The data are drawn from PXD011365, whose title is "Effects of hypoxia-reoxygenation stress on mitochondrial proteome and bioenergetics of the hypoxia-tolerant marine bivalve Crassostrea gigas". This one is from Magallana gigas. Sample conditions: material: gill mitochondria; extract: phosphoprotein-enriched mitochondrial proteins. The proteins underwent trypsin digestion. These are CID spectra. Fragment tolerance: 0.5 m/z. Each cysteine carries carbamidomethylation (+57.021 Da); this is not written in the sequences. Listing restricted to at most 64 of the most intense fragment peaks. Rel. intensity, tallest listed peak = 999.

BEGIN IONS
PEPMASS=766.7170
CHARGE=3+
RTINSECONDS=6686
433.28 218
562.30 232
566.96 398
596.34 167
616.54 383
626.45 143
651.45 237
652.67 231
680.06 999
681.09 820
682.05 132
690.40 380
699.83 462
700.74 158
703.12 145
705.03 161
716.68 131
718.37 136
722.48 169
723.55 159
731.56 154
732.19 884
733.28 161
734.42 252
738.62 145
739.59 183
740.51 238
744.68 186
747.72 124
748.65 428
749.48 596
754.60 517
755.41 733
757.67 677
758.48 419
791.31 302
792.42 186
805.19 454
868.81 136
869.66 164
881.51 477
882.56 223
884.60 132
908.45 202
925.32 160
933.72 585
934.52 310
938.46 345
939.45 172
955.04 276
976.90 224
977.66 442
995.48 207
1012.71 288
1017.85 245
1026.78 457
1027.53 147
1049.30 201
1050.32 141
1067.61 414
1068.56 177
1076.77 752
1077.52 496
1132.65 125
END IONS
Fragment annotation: 433.28 y4, 562.30 y5 +E, 690.40 y6 +Q, 791.31 y7 +T, 938.46 y8 +F, 1067.61 y9 +E, 747.72 y13++, 1026.78 y18++, 1132.65 b10, 566.96 b10++, 616.54 b11++ +V, 754.60 b13++ +EF, 805.19 b14++ +T, 868.81 b15++ +Q, 933.72 b16++ +E, 976.90 b17++ +S, 1012.71 b18++ +A, 1076.77 b19++ +Q, 792.42 y7 iso1, 1068.56 y9 iso1
Proposed peptide: FVSSN[Deamidated]RLPMVVEFTQESAQK 0.80